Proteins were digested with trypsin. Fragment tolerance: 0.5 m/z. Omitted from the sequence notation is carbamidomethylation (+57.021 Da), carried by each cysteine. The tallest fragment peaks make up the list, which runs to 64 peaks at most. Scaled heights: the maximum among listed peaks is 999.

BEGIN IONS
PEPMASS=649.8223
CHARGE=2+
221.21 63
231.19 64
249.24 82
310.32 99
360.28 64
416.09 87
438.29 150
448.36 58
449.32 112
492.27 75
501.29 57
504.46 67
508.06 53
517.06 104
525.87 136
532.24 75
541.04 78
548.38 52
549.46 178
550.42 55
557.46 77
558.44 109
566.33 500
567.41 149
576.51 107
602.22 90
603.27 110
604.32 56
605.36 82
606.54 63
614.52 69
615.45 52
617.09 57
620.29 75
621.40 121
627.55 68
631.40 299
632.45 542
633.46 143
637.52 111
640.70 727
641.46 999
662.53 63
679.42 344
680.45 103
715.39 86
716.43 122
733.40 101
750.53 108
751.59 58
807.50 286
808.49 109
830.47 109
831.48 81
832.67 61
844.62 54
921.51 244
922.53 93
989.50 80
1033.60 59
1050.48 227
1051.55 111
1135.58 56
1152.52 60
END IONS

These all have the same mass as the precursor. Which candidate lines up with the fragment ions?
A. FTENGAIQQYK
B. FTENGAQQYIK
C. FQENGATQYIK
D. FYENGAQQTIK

Choice A, FTENGAIQQYK.

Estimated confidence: secure
Peak identities: a2 = 221.21 | b2-H2O = 231.19 | b2 = 249.24 | y2 = 310.32 | b3-H2O = 360.28 | y3 = 438.29 | b4 = 492.27 | y9(2+) = 525.87 | b5-NH3 = 532.24 | y4-H2O = 548.38 | y4 = 566.33 | y4 isotope = 567.41 | y10(2+) = 576.51 | b6-H2O = 602.22 | b6-NH3 = 603.27 | b6-NH3 isotope = 604.32 | b6 = 620.29 | parent-H2O(2+) = 640.70 | y5 = 679.42 | y5 isotope = 680.45 | b7-H2O = 715.39 | b7-NH3 = 716.43 | b7 = 733.40 | y6 = 750.53 | y6 isotope = 751.59 | y7 = 807.50 | y7 isotope = 808.49 | y8 = 921.51 | y8 isotope = 922.53 | b9 = 989.50 | y9-NH3 = 1033.60 | y9 = 1050.48 | y9 isotope = 1051.55 | b10-NH3 = 1135.58 | b10 = 1152.52